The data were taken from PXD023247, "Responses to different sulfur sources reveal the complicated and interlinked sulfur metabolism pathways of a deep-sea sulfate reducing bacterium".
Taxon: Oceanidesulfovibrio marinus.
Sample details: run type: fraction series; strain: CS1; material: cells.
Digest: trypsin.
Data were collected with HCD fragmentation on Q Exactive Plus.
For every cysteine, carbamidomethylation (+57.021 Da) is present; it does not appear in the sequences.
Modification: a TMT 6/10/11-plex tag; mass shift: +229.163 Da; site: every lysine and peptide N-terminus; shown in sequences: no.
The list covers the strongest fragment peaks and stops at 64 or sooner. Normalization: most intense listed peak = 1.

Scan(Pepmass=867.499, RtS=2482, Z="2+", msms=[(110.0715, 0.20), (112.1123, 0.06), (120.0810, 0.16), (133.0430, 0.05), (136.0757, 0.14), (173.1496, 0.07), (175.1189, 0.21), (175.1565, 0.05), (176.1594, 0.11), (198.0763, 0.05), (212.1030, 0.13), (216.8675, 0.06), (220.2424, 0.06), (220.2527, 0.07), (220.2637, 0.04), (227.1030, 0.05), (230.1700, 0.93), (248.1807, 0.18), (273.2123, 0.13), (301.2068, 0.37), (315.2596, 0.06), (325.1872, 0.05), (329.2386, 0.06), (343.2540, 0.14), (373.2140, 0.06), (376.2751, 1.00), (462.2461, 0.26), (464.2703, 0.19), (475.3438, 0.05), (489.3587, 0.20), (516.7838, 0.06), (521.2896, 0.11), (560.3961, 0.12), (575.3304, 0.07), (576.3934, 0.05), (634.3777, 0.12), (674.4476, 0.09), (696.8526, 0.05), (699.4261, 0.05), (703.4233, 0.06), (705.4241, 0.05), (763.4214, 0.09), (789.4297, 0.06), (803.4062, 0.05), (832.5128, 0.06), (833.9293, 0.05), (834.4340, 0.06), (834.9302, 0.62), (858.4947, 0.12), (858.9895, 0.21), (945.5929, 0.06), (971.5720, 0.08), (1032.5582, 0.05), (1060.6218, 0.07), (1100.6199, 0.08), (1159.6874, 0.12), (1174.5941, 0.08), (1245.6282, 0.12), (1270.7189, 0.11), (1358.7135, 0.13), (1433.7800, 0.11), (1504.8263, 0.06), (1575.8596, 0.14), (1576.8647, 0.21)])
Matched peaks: y1 +K 376.2751, y2 +I 489.3587, y3 +A 560.3961, y7 971.5720, y8 +E 1100.6199, y10 +GL 1270.7189, y11 +Y 1433.7800, b1 +A 301.2068, b2 +Y 464.2703, b3 +G 521.2896, b4 +L 634.3777, b5 +E 763.4214, b9 1174.5941, b10 +A 1245.6282, b11 +I 1358.7135, a1 273.2123, precursor-18(2+) 858.4947, precursor-17(2+) 858.9895, immonium Y 136.0757, cleaved tag 230.1700
Rank 1: AYGLEDS(-h2o)INAIK (tentative, 45%) / AYGLED(-h2o)SINAIK (tentative, 40%)
From protein: Glycine betaine/L-proline ABC transporter substrate-binding protein ProX (proX, A0A6P1ZF96)
Species: Oceanidesulfovibrio marinus